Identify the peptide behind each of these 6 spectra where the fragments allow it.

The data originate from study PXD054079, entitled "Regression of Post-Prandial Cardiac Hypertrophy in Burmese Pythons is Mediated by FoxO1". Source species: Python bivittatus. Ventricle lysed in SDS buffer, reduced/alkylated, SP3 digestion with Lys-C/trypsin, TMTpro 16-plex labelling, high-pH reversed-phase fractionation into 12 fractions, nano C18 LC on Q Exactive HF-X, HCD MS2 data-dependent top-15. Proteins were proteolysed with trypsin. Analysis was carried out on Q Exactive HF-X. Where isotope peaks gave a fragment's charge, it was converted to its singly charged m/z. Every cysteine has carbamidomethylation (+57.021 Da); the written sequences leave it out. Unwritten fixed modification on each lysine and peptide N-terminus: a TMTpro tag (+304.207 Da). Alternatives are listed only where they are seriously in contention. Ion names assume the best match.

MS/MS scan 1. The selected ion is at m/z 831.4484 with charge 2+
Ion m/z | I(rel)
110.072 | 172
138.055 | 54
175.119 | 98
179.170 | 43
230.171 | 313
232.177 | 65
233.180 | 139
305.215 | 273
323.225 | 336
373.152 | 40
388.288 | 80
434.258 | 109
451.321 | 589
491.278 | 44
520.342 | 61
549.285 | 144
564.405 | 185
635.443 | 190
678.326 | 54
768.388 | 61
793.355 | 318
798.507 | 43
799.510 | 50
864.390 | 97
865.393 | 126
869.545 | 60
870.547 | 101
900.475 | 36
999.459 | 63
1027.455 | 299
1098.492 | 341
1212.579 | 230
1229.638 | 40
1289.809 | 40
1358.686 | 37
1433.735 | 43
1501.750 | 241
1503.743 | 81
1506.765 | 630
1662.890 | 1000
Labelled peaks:
451.321 y(1) +K
564.405 y(2) +I
635.443 y(3) +A
798.507 y(4) +Y
869.545 y(5) +A
434.258 b(1) +E
549.285 b(2) +D
678.326 b(3) +Q[Deamidated]
793.355 b(4) +D
864.390 b(5) +A
1027.455 b(6) +Y
1098.492 b(7) +A
999.459 a(6)
305.215 cleaved tag
Sequence: EDQ[Deamidated]DAYAIK 99%
Theoretical neutral mass: 1660.8805 Da
Share of listed intensity explained: 40%

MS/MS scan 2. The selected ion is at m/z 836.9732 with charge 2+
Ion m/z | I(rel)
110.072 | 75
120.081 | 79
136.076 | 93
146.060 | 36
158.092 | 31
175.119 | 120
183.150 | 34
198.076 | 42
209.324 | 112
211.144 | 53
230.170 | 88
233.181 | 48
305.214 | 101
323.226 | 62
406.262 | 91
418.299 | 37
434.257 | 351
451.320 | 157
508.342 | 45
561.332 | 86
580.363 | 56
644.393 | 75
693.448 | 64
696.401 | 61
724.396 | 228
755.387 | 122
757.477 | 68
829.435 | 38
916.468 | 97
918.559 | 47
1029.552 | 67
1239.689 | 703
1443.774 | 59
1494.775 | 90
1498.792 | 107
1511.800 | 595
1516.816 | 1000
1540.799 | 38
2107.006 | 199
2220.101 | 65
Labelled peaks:
175.119 y(1) +R
829.435 y(6)
916.468 y(7) +S
1029.552 y(8) +I
1239.689 y(10) +PL
434.257 b(1) +E
644.393 b(3) +PL
757.477 b(4) +I
158.092 y(1)-NH3
755.387 y(5)-NH3
406.262 a(1)
120.081 immonium F
305.214 cleaved tag
Sequence: EPLISGW[Trp->Kynurenin]LFFR 85%
Theoretical neutral mass: 1671.9309 Da
Share of listed intensity explained: 35%

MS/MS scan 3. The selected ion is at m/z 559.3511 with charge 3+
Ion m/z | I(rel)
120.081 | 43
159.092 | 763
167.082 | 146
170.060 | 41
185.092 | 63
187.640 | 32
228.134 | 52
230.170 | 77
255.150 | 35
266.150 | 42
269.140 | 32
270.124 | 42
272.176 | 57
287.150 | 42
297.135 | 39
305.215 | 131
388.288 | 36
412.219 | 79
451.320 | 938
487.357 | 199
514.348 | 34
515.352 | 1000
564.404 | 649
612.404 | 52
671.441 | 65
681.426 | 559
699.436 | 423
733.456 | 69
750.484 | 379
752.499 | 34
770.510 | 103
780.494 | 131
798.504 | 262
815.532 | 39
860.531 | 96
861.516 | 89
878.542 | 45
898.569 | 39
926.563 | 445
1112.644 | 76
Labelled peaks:
451.320 y(1) +K
564.404 y(2) +L
750.484 y(3) +W
878.542 y(4) +Q
515.352 b(2) +PL
612.404 b(3) +P
699.436 b(4) +S
798.504 b(5) +V
926.563 b(6) +Q
1112.644 b(7) +W
733.456 y(3)-NH3
860.531 y(4)-H2O
861.516 y(4)-NH3
681.426 b(4)-H2O
780.494 b(5)-H2O
487.357 a(2)
671.441 a(4)
770.510 a(5)
898.569 a(6)
167.082 internal-PS-H2O
185.092 internal-PS
228.134 internal-VQ
412.219 internal-PSVQ
159.092 immonium W
305.215 cleaved tag
Sequence: PLPSVQWLK 99%
Theoretical neutral mass: 1675.0318 Da
Share of listed intensity explained: 92%

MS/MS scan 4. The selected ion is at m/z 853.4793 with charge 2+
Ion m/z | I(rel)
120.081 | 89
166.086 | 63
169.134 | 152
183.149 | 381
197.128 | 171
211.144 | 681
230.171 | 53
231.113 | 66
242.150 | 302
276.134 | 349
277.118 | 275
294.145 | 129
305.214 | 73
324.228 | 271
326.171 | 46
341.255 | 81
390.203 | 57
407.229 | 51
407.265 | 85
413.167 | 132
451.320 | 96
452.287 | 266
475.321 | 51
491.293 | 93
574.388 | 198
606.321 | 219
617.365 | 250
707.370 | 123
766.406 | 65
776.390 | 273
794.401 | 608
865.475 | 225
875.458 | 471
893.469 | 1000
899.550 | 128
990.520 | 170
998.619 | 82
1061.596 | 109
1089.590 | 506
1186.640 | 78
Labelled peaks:
166.086 y(1) +F
294.145 y(2) +Q
407.229 y(3) +L
617.365 y(5) +PL
491.293 b(1) +W
606.321 b(2) +D
707.370 b(3) +T
794.401 b(4) +S
893.469 b(5) +V
990.520 b(6) +P
1089.590 b(7) +V
1186.640 b(8) +P
276.134 y(2)-H2O
277.118 y(2)-NH3
390.203 y(3)-NH3
776.390 b(4)-H2O
875.458 b(5)-H2O
766.406 a(4)
865.475 a(5)
1061.596 a(7)
169.134 internal-VP-CO
183.149 internal-PL-CO
197.128 internal-VP
211.144 internal-PL
242.150 internal-LQ
324.228 internal-PLL
407.265 internal-PVPL
452.287 internal-PLLQ
120.081 immonium F
305.214 cleaved tag
Sequence: WDTSVPVPLLQF 99%
Theoretical neutral mass: 1704.9411 Da
Share of listed intensity explained: 89%
Specificity: one end was not made by the enzyme

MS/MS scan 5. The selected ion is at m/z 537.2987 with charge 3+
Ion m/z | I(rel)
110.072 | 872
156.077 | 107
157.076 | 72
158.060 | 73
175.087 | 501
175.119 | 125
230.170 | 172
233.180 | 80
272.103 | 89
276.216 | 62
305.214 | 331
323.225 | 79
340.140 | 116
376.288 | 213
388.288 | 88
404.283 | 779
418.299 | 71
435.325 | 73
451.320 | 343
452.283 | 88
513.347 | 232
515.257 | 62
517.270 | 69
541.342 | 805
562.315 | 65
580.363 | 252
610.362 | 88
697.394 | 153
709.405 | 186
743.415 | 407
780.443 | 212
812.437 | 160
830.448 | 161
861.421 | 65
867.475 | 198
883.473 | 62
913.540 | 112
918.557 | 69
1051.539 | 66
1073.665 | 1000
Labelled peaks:
451.320 y(1) +K
580.363 y(2) +E
709.405 y(3) +E
780.443 y(4) +A
867.475 y(5) +S
404.283 b(1) +V
541.342 b(2) +H
743.415 b(3) +W[Oxidation]
830.448 b(4) +S
1051.539 y(6)-H2O
812.437 b(4)-H2O
883.473 b(5)-H2O
376.288 a(1)
513.347 a(2)
340.140 internal-HW[Oxidation]
110.072 immonium H
305.214 cleaved tag
Sequence: VHW[Oxidation]SAEEK 75%

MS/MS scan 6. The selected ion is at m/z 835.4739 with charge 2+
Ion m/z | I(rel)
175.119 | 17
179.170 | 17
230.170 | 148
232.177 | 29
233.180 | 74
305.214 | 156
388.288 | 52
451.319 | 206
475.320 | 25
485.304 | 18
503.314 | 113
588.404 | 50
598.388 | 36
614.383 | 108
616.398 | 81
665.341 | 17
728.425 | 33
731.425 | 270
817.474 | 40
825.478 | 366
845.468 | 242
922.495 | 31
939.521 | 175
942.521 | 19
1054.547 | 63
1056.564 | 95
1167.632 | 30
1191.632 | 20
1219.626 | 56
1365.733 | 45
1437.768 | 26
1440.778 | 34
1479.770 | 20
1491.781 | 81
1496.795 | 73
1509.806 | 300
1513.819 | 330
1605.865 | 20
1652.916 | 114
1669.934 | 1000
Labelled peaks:
451.319 y(1) +K
614.383 y(2) +Y
728.425 y(3) +N
825.478 y(4) +P
939.521 y(5) +N
1054.547 y(6) +D
1167.632 y(7) +I
503.314 b(2) +PT
616.398 b(3) +I
731.425 b(4) +D
845.468 b(5) +N
942.521 b(6) +P
1056.564 b(7) +N
1219.626 b(8) +Y
922.495 y(5)-NH3
485.304 b(2)-H2O
598.388 b(3)-H2O
475.320 a(2)
588.404 a(3)
817.474 a(5)
1191.632 a(8)
1669.934 p
305.214 cleaved tag
Sequence: PTIDNPNYK 99%
Theoretical neutral mass: 1668.9332 Da
Share of listed intensity explained: 70%